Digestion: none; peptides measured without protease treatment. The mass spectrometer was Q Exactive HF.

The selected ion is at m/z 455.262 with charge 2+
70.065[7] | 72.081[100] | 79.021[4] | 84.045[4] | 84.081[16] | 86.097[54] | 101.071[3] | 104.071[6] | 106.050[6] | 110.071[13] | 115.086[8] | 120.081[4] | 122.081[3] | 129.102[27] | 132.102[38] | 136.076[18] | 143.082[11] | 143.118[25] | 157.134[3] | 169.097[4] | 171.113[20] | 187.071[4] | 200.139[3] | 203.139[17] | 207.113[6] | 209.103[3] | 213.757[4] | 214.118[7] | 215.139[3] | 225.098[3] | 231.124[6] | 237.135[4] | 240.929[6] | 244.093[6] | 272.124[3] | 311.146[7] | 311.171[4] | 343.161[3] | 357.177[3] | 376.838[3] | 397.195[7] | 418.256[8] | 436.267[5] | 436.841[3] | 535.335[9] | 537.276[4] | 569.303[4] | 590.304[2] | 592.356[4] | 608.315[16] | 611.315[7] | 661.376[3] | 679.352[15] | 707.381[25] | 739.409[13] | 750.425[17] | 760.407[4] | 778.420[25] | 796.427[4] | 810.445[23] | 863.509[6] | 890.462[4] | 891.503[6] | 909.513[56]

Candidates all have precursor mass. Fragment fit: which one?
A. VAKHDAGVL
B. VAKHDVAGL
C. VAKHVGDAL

VAKHVGDAL, candidate C. Per candidate, the matched b and y ions number 8 for A, 7 for B and 11 for C.

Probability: 0.99
Fragment matches:
y1: 132.10
y2: 203.14
y6: 611.32
y7: 739.41
y8: 810.45
b2: 171.11
b4: 436.27
b5: 535.34
b6: 592.36
b7: 707.38
b8: 778.42
y4-H2O: 357.18
b4-H2O: 418.26
b8-H2O: 760.41
a2: 143.12
a8: 750.43
prec: 909.51
int. DA: 187.07
int. AK: 200.14
int. HV: 237.14
int. GDA: 244.09
int. VGD: 272.12
int. VGDA: 343.16
V immonium: 72.08
K-NH3 immonium: 84.08
L/I immonium: 86.10
H immonium: 110.07